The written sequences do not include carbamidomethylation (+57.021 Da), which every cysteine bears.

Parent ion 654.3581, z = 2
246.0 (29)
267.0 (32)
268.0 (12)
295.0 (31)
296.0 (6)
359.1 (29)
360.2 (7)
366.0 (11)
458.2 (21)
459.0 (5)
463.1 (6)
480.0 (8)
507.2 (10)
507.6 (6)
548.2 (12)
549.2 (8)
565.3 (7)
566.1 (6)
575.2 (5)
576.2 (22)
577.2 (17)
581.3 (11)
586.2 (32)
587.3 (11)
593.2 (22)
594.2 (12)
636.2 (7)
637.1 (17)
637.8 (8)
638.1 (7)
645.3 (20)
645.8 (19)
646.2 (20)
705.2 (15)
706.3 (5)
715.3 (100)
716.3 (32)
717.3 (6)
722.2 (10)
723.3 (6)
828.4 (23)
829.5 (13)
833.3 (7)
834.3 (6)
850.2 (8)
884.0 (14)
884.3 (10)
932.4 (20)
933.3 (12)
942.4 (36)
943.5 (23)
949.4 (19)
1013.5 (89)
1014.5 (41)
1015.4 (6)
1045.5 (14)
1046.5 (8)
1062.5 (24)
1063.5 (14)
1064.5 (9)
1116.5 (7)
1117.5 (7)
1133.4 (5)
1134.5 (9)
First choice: FFANLEQVLAR
Confidence: 0.99
Also possible: n/a
Molecular formula: C61H94N16O16; Matched intensity: 78%; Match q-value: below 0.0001; Residues whose order the peaks leave open: none
Peaks accounted for: 246.0 = y2; 359.1 = y3; 458.2 = y4; 586.2 = y5; 715.3 = y6; 828.4 = y7; 942.4 = y8; 1013.5 = y9; 507.2 = y9²⁺; 295.0 = b2; 366.0 = b3; 480.0 = b4; 593.2 = b5; 722.2 = b6; 850.2 = b7; 949.4 = b8; 1062.5 = b9; 1133.4 = b10; 463.1 = b4-NH3; 575.2 = b5-H2O; 576.2 = b5-NH3; 705.2 = b6-NH3; 833.3 = b7-NH3; 932.4 = b8-NH3; 1045.5 = b9-NH3; 1116.5 = b10-NH3; 267.0 = a2; 565.3 = a5; 645.3 = parent-H2O²⁺; 360.2 = y3 iso1; 459.0 = y4 iso1; 587.3 = y5 iso1; 706.3 = b6-NH3 iso1; 716.3 = y6 iso1; 723.3 = b6 iso1; 829.5 = y7 iso1; 933.3 = b8-NH3 iso1; 943.5 = y8 iso1; 1014.5 = y9 iso1; 1046.5 = b9-NH3 iso1; 1063.5 = b9 iso1

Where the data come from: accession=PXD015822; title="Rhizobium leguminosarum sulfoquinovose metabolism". Sample organism: Rhizobium cf. leguminosarum. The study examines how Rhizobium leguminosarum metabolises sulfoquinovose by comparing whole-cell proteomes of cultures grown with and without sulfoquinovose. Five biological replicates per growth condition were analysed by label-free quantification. Sample conditions: material: whole cell lysate; treatment: sulfoquinovose. Proteolysis: trypsin. Mass spectrometer LTQ Orbitrap Elite, fragmentation CID. Low-resolution MS/MS; allow 0.5 m/z on fragment masses.